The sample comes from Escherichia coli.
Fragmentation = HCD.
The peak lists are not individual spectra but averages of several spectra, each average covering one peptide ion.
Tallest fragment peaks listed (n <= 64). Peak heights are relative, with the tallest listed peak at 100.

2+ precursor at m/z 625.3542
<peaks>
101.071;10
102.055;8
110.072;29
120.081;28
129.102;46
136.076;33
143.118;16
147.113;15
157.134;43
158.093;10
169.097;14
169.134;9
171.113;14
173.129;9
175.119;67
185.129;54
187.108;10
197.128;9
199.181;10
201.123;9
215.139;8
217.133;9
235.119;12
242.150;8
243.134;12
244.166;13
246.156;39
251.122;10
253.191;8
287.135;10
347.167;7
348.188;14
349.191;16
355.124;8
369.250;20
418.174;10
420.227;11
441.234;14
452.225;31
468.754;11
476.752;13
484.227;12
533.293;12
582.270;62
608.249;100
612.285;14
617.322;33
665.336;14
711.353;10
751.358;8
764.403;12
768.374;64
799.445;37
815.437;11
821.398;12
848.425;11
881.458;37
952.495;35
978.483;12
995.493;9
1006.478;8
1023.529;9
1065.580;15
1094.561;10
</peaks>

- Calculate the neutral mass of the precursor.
  Neutral mass: 1248.694 Da; formula: (m/z − 1.00728) × 2.

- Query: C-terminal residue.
  Arginine (R).

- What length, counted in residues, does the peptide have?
  12 residues in total.

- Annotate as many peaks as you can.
  175.119 is y1 +R, 347.167 is y3 +GD, 484.227 is y4 +H, 612.285 is y5 +Q, 711.353 is y6 +V, 768.374 is y7 +G, 881.458 is y8 +L, 441.234 is y8^2+, 952.495 is y9 +A, 476.752 is y9^2+, 1065.580 is y10 +L, 533.293 is y10^2+, 185.129 is b2 +AL, 369.250 is b4 +LA, 158.093 is y1-NH3, 157.134 is a2, 242.150 is int. ALG, 101.071 is Imm-Q, 110.072 is Imm-H

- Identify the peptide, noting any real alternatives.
  #1 ALLALGVQHGDR	99%